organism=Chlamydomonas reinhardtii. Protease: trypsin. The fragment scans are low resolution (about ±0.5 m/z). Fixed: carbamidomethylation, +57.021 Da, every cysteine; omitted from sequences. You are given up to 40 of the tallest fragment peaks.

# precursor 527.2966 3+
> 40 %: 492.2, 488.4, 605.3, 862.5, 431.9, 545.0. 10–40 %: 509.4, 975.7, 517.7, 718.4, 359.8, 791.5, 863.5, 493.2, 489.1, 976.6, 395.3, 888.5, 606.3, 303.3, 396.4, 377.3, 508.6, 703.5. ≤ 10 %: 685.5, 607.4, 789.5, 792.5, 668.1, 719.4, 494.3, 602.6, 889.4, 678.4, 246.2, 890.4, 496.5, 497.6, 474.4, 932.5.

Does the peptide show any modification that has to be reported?
Modifications to report: none.

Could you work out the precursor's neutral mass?
The value is 1578.868 Da, the product of (m/z − 1.00728) and 3.

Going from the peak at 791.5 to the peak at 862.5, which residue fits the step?
Between the peaks lies a gap of 71.0, matching alanine (A), for which the residue mass is 71.0.

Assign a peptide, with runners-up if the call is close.
LPPLGEALALLDMAR (high, 99%)

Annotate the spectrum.
m/z 246.2: y2
m/z 377.3: y3
m/z 492.2: y4
m/z 605.3: y5
m/z 303.3: y5^2
m/z 718.4: y6
m/z 359.8: y6^2
m/z 789.5: y7
m/z 395.3: y7^2
m/z 685.5: y13^2
m/z 678.4: b7
m/z 791.5: b8
m/z 862.5: b9
m/z 431.9: b9^2
m/z 975.7: b10
m/z 488.4: b10^2
m/z 545.0: b11^2
m/z 602.6: b12^2
m/z 668.1: b13^2
m/z 703.5: b14^2
m/z 493.2: y4 M+1
m/z 606.3: y5 M+1
m/z 719.4: y6 M+1
m/z 792.5: b8 M+1
m/z 863.5: b9 M+1
m/z 976.6: b10 M+1

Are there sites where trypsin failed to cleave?
Zero.

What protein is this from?
Uncharacterized protein (CHLRE_16g695050v5, A0A2K3CS97), residues 218 to 232.

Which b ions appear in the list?
b7, b8, b9, b10, b11, b12, b13 and b14.